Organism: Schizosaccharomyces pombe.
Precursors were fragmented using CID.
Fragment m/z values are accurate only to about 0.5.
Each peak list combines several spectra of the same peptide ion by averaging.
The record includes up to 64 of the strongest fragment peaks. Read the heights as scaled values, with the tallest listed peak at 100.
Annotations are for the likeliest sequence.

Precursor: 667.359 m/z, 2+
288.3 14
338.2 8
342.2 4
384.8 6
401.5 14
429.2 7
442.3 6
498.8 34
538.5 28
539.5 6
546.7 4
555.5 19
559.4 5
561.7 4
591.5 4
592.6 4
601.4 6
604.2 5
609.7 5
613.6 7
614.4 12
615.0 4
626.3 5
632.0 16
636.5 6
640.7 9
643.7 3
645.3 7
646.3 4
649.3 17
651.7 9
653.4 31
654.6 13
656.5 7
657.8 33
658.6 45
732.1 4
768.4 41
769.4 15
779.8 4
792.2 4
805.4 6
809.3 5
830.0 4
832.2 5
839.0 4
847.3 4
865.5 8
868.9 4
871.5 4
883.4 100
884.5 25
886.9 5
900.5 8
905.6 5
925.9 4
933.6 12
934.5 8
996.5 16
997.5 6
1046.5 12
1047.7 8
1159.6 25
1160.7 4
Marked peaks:
m/z 288.3: y2+ +LR
m/z 538.5: y4+ +HL
m/z 653.4: y5+ +D
m/z 768.4: y6+ +D
m/z 384.8: y6++
m/z 883.4: y7+ +D
m/z 442.3: y7++
m/z 996.5: y8+ +L
m/z 498.8: y8++
m/z 555.5: y9++ +L
m/z 338.2: b3+ +Q(pyro)LL
m/z 933.6: b8+
m/z 1046.5: b9+ +L
m/z 1159.6: b10+ +L
m/z 865.5: y7-H2O+
m/z 658.6: precursor-H2O++
m/z 539.5: y4+ iso1
m/z 654.6: y5+ iso1
m/z 769.4: y6+ iso1
m/z 884.5: y7+ iso1
m/z 934.5: b8+ iso1
m/z 997.5: y8+ iso1
m/z 1047.7: b9+ iso1
m/z 1160.7: b10+ iso1
Likeliest peptide: Q(pyro)LLLDDDHLLR
Assignment confidence: firm
Modified residues: cyclisation to pyroglutamate on Q1
Chemical formula: C59H96N16O19
Theoretical neutral mass: 1332.7038 Da
Bonds covered: 9 of 10
Protein's organism: Schizosaccharomyces pombe